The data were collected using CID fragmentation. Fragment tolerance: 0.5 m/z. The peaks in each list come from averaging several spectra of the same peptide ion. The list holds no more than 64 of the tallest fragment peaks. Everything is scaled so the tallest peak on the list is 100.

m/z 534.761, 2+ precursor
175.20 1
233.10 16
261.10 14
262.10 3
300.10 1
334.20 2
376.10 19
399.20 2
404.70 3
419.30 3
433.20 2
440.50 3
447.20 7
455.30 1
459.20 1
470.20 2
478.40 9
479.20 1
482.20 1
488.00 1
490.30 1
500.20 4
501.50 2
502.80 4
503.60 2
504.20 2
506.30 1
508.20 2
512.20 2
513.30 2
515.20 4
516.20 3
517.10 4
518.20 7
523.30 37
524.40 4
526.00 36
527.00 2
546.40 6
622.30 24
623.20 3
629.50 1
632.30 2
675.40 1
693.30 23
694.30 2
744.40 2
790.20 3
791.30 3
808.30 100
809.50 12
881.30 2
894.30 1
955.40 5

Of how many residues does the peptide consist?
9 residues.

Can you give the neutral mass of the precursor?
Subtract 1.00728 from the m/z and multiply the result by 2: 1067.507 Da.

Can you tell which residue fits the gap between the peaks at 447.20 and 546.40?
A residue mass of 99.07, that of valine (V), matches the observed gap of 99.20.

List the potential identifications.
IFDAVM(+15.99)NSR
Conf.: 99%
Alternative assignments: -

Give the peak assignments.
233.10 a2, 261.10 b2, 376.10 y3 or b3, 404.70 y7^2+, 447.20 b4, 478.40 y8^2+, 518.20 a5, 523.30 y4, 524.40 y4 13C, 526.00 p-18^2+, 546.40 b5, 622.30 y5, 623.20 y5 13C, 693.30 y6 or b6, 808.30 y7, 955.40 y8

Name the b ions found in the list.
b2, b4 and b5.

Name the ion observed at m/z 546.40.
For m/z 546.40, the assignment is b5: the first 5 residues (IFDAV), charge 1+.

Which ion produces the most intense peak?
For m/z 808.30, the assignment is y7: the last 7 residues (DAVMNSR), charge 1+.

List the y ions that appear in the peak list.
y4, y5, y7 and y8.